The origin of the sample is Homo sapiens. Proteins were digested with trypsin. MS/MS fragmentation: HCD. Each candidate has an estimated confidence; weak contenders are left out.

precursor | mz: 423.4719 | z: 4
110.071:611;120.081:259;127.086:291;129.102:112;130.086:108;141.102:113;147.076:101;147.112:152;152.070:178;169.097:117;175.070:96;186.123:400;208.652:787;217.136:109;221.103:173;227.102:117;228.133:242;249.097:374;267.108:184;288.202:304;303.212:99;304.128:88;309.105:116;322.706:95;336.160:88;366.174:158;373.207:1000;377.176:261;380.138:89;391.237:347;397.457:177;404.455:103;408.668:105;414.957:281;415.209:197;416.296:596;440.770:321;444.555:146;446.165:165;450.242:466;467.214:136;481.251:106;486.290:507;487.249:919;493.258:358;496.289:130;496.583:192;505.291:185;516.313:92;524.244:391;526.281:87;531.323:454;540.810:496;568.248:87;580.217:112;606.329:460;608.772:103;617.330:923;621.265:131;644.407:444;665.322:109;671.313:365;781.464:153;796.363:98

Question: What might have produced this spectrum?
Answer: NVEHMAEVHIDIRK (confident, 99%)

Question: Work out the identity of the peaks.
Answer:
208.652: y3++
110.071: imm(H)
416.296: y3
540.810: y9++
450.242: y11+++
606.329: y10++
531.323: y4
644.407: y5
186.123: a2
249.097: int EH-H2O
493.258: y12+++
391.237: y6++
440.770: y7++
505.291: y8++
267.108: int EH
366.174: int VEH
781.464: y6
147.112: y1
496.289: y8-H2O++
129.102: y1-H2O
130.086: y1-NH3
303.212: y2
322.706: y5++
526.281: y13+++

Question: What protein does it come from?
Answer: Checkpoint protein HUS1 (HUS1, O60921), residues 223 to 236.

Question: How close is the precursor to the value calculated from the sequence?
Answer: Theory gives m/z 423.4728; the error is then -2.1 ppm.

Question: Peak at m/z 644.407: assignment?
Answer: Peak at m/z 644.407, assigned y5: the last 5 residues (IDIRK), charge 1+.